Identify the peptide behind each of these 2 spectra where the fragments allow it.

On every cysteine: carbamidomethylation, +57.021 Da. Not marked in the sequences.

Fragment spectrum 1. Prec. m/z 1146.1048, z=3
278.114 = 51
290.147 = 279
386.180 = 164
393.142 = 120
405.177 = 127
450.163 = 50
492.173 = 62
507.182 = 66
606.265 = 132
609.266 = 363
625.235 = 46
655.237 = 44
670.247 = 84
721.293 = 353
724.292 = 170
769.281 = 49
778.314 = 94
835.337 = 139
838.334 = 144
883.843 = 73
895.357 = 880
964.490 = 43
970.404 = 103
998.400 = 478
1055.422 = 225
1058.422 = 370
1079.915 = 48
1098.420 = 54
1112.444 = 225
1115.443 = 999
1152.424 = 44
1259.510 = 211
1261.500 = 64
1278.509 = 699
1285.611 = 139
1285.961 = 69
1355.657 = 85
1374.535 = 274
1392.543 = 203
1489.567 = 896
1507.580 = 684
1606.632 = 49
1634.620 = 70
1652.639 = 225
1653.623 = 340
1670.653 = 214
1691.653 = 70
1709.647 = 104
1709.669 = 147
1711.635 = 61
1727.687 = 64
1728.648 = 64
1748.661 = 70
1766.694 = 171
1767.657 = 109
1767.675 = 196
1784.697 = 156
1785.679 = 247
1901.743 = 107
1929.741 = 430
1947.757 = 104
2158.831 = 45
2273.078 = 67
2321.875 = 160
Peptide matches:
1) RGGDGYDGGYGGFDDYGGYN(deam)NYGYGNDGFDDR | 0.80
2) RGGDGYDGGYGGFDDYGGYNN(deam)YGYGNDGFDDR | 0.20
Peak assignments (top candidate):
m/z 278.114: internal NY
m/z 290.147: y2
m/z 386.180: b4
m/z 393.142: internal YN(deam)N
m/z 405.177: y3
m/z 450.163: internal GYN(deam)N
m/z 606.265: b6
m/z 609.266: y5
m/z 721.293: b7
m/z 724.292: y6
m/z 778.314: b8
m/z 835.337: b9
m/z 838.334: y7
m/z 883.843: b18++
m/z 895.357: y8
m/z 970.404: a10
m/z 998.400: b10
m/z 1055.422: b11
m/z 1058.422: y9
m/z 1079.915: b21++
m/z 1098.420: y10-NH3
m/z 1112.444: b12
m/z 1115.443: y10
m/z 1259.510: b13
m/z 1278.509: y11
m/z 1374.535: b14
m/z 1392.543: y12
m/z 1489.567: b15
m/z 1507.580: y13
m/z 1634.620: b16-H2O
m/z 1652.639: b16
m/z 1653.623: y14-NH3
m/z 1670.653: y14
m/z 1691.653: b17-H2O
m/z 1709.647: b17
m/z 1748.661: b18-H2O
m/z 1767.657: y16-NH3
m/z 1784.697: y16
m/z 1901.743: a19
m/z 1929.741: b19
m/z 1947.757: y17
m/z 2321.875: b22

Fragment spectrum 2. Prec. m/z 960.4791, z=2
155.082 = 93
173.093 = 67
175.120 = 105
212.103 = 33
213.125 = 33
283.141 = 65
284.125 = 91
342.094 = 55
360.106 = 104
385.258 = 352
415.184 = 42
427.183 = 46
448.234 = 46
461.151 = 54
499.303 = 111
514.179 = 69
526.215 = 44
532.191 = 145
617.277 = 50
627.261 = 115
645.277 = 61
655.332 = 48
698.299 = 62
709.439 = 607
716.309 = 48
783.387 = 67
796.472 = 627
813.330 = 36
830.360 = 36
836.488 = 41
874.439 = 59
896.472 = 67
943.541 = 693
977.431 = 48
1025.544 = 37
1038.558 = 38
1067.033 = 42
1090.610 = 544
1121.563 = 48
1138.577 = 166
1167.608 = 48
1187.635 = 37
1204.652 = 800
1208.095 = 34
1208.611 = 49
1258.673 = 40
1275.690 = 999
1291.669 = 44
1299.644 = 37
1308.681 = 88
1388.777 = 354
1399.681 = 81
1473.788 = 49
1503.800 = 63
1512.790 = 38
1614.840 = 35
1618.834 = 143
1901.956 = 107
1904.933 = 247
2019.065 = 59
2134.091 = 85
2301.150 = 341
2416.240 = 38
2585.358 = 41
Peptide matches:
1) ATEN(deam)DIANFFSPLNPIR | 0.99
Peak assignments:
m/z 155.082: b2-H2O
m/z 173.093: b2
m/z 175.120: y1
m/z 212.103: internal NP
m/z 284.125: b3-H2O
m/z 342.094: internal EN(deam)D-H2O
m/z 360.106: internal EN(deam)D
m/z 385.258: y3
m/z 415.184: internal N(deam)DIA
m/z 461.151: internal TEN(deam)D
m/z 499.303: y4
m/z 514.179: b5-H2O
m/z 532.191: b5
m/z 617.277: a6
m/z 627.261: b6-H2O
m/z 645.277: b6
m/z 698.299: b7-H2O
m/z 709.439: y6
m/z 716.309: b7
m/z 796.472: y7
m/z 813.330: b8-NH3
m/z 830.360: b8
m/z 874.439: y15++
m/z 943.541: y8
m/z 977.431: b9
m/z 1090.610: y9
m/z 1187.635: y10-NH3
m/z 1204.652: y10
m/z 1258.673: y11-NH3
m/z 1275.690: y11
m/z 1388.777: y12
m/z 1503.800: y13
m/z 1618.834: y14

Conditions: Material from Homo sapiens was analysed. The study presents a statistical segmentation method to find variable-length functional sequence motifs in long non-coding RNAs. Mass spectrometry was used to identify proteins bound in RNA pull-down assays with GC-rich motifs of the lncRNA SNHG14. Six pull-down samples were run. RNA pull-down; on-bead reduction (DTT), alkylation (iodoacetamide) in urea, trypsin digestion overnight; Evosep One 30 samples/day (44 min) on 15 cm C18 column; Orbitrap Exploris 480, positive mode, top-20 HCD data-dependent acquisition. Proteins were cut into peptides with trypsin. MS used: Orbitrap Exploris 480. Fragment m/z values are singly charged equivalents where a charge could be assigned, and as recorded otherwise.